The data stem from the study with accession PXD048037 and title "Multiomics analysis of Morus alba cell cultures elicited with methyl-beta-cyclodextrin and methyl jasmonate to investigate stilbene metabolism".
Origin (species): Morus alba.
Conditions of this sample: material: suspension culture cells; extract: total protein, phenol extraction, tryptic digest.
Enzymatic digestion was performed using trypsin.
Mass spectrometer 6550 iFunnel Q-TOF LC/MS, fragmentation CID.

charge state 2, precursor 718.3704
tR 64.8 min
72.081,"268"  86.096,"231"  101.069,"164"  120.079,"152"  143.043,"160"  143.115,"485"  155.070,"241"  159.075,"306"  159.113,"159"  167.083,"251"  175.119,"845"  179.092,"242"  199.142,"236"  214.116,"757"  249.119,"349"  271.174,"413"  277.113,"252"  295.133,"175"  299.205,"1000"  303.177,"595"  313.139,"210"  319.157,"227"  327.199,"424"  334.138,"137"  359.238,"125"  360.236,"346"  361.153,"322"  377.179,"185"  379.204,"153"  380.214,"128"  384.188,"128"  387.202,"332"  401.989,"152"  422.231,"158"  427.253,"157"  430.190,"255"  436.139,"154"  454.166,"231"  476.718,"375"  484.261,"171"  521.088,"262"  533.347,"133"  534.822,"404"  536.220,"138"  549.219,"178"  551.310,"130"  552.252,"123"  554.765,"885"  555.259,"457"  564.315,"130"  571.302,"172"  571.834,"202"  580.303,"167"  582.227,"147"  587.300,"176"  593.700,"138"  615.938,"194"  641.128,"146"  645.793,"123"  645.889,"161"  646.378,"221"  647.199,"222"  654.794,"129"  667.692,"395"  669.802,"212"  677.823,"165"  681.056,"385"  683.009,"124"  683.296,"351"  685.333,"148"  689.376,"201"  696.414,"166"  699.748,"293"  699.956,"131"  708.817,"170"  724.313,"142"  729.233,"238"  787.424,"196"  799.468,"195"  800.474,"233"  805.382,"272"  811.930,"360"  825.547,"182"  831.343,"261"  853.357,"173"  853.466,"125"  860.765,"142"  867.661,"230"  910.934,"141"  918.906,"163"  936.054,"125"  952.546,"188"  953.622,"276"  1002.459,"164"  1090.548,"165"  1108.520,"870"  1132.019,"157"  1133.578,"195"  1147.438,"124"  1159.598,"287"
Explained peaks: 86.10 L/I immonium | 120.08 F immonium | 175.12 y1 | 249.12 a2 | 277.11 b2 | 303.18 y2 | 334.14 b3 | 536.22 b5 | 571.30 y11-H2O²⁺ | 799.47 y7 | 1002.46 b10-H2O | 1133.58 b11
Leading candidate: FEGAMTAAQLIQR
Confidence: low, 60%
Other contenders: something unlisted (low, 40%)
Precursor neutral mass: 1434.726 Da